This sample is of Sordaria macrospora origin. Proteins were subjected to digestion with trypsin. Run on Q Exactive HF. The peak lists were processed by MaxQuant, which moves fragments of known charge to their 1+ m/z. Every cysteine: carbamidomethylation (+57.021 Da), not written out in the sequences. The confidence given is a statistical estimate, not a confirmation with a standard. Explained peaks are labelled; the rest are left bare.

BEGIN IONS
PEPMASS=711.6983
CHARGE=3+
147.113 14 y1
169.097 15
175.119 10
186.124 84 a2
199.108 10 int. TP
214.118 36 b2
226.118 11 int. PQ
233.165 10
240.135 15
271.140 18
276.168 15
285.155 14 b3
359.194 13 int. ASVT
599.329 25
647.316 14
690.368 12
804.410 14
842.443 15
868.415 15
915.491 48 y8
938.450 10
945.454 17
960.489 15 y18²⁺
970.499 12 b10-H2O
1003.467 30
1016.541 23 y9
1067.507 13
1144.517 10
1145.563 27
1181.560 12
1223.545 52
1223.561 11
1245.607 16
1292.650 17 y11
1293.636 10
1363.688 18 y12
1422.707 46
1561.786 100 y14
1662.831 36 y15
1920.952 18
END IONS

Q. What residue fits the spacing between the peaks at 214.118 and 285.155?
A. The separation is 71.037, consistent with alanine (A) at residue mass 71.037.

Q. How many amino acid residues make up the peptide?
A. 20 residues in total.

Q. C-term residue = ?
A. K, that is, lysine.

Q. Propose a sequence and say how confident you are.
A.
#1 NVASVTPTAFETPQSVDNKK (prob. 0.99)

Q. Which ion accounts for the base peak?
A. That's y14 at m/z 1561.786, in other words the last 14 residues (PTAFETPQSVDNKK), charge 1+.

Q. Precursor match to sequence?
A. The theoretical value, m/z 711.6989, yields a relative error of -0.9 ppm.